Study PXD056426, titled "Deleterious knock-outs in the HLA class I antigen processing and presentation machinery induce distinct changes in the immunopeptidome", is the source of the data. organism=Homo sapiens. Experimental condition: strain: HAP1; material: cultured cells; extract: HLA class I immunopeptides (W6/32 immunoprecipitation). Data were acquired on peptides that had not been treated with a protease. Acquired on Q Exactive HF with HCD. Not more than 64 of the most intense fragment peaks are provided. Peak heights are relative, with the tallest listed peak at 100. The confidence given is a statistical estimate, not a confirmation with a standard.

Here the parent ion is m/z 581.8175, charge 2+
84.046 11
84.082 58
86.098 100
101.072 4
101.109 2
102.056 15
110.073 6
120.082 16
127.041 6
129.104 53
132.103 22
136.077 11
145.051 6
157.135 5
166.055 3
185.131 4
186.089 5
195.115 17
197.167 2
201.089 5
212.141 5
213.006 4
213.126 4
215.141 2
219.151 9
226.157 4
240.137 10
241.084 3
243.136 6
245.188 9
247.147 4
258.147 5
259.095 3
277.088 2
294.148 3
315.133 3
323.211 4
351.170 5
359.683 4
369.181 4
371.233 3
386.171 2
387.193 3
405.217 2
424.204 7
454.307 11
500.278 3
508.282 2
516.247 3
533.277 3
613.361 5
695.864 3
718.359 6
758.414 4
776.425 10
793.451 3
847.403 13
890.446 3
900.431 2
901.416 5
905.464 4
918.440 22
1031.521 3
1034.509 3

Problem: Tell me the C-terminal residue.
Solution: That is leucine or isoleucine (L/I).

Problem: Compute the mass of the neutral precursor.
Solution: That works out to 1161.620 Da: (m/z − 1.00728) × 2.

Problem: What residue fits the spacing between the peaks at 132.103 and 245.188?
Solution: Gap of 113.085 observed, consistent with residue mass 113.084 for leucine or isoleucine (L/I).

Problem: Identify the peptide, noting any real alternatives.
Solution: KEFQGQEAIL
Conf.: almost certain

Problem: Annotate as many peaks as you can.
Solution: immonium E-H2O 84.05, immonium K-NH3 84.08, immonium L/I 86.10, immonium Q 101.07, a(1) 101.11, immonium E 102.06, immonium F 120.08, y(1) 132.10, internal AI-CO 157.14, internal AI 185.13, internal QG 186.09, internal EA 201.09, b(2)-H2O 240.14, y(2) 245.19, b(2) 258.15, internal GQE 315.13, b(6)-NH3++ 351.17, b(6)++ 359.68, internal GQEA 386.17, b(3) 405.22, b(7)++ 424.20, b(4) 533.28, b(6) 718.36, y(7) 758.41, b(7) 847.40, a(8) 890.45, b(8)-H2O 900.43, b(8)-NH3 901.42, b(8) 918.44, b(9) 1031.52

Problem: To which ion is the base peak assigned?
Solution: The peak at m/z 86.098 comes from immonium L/I, that is, the immonium ion of leucine or isoleucine.